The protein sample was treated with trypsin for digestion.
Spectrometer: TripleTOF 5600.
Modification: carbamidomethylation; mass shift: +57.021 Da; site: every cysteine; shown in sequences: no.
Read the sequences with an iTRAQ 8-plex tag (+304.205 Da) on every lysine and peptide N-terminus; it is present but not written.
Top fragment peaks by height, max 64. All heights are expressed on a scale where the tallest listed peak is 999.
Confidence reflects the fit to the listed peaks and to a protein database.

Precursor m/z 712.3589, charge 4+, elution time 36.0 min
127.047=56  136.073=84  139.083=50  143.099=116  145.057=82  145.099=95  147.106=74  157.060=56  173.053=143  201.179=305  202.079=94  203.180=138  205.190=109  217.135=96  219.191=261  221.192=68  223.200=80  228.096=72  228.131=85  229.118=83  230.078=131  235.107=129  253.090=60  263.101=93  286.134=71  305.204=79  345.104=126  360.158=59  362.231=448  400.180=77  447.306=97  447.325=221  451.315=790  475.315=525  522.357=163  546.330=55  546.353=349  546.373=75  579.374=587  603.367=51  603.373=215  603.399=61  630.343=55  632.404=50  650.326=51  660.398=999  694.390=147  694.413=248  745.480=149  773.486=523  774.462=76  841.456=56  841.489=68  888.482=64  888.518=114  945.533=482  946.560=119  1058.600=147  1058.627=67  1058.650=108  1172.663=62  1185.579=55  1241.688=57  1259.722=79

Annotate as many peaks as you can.
660.398 is b5, 451.315 is y1, 579.374 is y3, 475.315 is b2, 773.486 is b6, 945.533 is b8, 362.231 is b1, 546.353 is b3, 694.413 is y4, 447.325 is a2, 603.373 is b4, 522.357 is y2, 230.078 is int DGG, 235.107 is int DF-CO, 345.104 is int DGGD, 888.518 is b7, 263.101 is int DF, 229.118 is int LN[Deamidated], 400.180 is int N[Deamidated]GLN, 1058.627 is b9, 1172.663 is b10, 360.158 is int MID, 1241.688 is b11-H2O, 841.456 is y5, 1185.579 is y9, 632.404 is a5

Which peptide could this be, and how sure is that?
* GLAGGLN[Deamidated]GLNSSAMIDGGDFDGAK [firm]